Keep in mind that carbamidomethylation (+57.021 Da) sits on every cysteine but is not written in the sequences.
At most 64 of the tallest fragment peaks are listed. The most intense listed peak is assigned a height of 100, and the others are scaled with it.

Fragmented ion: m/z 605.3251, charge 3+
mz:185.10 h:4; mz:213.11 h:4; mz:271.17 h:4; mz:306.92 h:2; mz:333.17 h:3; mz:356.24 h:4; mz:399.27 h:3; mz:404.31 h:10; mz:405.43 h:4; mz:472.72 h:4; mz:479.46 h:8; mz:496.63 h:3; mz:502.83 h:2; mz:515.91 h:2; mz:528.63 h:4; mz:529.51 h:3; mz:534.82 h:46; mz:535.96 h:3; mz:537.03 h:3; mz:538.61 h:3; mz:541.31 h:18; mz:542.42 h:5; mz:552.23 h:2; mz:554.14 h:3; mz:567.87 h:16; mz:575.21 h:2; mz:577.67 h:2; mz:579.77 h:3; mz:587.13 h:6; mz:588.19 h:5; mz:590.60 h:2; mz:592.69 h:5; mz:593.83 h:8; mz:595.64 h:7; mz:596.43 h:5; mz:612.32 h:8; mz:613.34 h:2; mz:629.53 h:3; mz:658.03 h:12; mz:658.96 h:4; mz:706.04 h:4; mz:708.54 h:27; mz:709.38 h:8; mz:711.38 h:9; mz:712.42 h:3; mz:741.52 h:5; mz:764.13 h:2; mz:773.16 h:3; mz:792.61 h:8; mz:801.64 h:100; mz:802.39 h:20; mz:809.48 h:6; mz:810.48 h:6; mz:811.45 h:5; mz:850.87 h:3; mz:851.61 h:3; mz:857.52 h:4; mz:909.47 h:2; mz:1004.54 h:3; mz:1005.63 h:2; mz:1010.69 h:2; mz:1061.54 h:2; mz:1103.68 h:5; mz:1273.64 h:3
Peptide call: LVGETGGKDFVVAHASAR
Confidence: secure
Modified residues: none; Elemental formula: C79H128N24O25; Error: +2.9 ppm; Intensity explained: 70%; Bond coverage: 14 of 17; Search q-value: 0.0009; Measured neutral mass: 1812.953 Da; Stretches of unproven order: G7-K8, S16-R18
Explained peaks: a2 at 185.10, b2 at 213.11, y5^2+ at 271.17, y3 at 333.17, y7^2+ at 356.24, b4 at 399.27, y4 at 404.31, y4 isotope at 405.43, y9^2+ at 479.46, y16^3+ at 534.82, y10^2+ at 537.03, y5 at 541.31, y5 isotope at 542.42, y17^3+ at 567.87, y6 at 612.32, y6 isotope at 613.34, y12^2+ at 629.53, y13^2+ at 658.03, b14^2+ at 706.04, y14^2+ at 708.54, y7 at 711.38, y7 isotope at 712.42, b15^2+ at 741.52, y15^2+ at 773.16, y16^2+ at 801.64, y8 at 810.48, y17^2+ at 850.87, b9 at 857.52, b10 at 1004.54, b11 at 1103.68, b13 at 1273.64

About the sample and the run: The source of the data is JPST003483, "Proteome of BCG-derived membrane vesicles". Taxon: Mycobacterium tuberculosis variant bovis BCG. Sample conditions: strain: BCG; material: membrane vesicles; extract: SDS-PAGE in-gel tryptic digest. For digestion, trypsin was used. Instrument: LTQ Orbitrap Velos Pro. Expect fragment mass errors of up to 0.5 m/z.